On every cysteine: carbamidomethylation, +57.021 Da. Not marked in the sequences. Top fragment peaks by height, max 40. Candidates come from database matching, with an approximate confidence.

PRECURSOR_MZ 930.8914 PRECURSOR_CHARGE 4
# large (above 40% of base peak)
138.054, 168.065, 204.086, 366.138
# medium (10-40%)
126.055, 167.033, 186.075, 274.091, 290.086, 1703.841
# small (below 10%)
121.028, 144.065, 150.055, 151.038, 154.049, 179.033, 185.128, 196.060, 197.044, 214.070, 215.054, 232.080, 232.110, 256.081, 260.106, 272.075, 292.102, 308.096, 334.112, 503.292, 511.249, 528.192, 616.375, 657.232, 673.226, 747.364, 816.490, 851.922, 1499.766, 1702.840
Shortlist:
1. CVYN[Glycan:HexNAc4Hex5NeuAc1NeuGc1]FSILTVQR 90%
Modified residues: an N-glycan of composition HexNAc4Hex5NeuAc1NeuGc1 on N4; Mass error: +2.4 ppm; Share of listed intensity explained: 83%; Backbone bonds with an ion: 4 of 11; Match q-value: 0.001; Protein match: Lipocalin/cytosolic fatty-acid binding domain-containing protein (LOC100050100, A0A9L0RPN5); Order taken from the database: C1-V2, Y3-F5, S6-I7, T9-R12
Peak assignments:
ion	m/z
oxonium HexNAc fragment	138.054
oxonium HexNAc fragment	144.065
oxonium HexNAc-2H2O	168.065
oxonium HexNAc-H2O	186.075
oxonium HexNAc	204.086
a2+	232.110
b2+	260.106
oxonium NeuAc-H2O	274.091
oxonium NeuGc-H2O	290.086
oxonium NeuAc	292.102
oxonium NeuGc	308.096
oxonium HexHexNAc	366.138
y4+	503.292
oxonium Hex2HexNAc	528.192
y5+	616.375
oxonium HexHexNAcNeuAc	657.232
y7+	816.490
Y1++	851.922
Y0+	1499.766
Y1+	1702.840
Y1+ isotope	1703.841

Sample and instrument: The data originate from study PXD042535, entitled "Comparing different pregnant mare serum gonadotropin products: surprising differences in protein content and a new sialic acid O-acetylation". The material is from Equus caballus. The study compares the protein composition and the site-specific N-glycosylation of four commercial pregnant mare serum gonadotropin (equine chorionic gonadotropin) products by proteomics. Each product is one run, analysed for protein identification and glycopeptides. Experimental condition: material: pregnant mare serum gonadotropin product; product: company A. Digestion of the proteins employed trypsin. These spectra were measured on Q Exactive.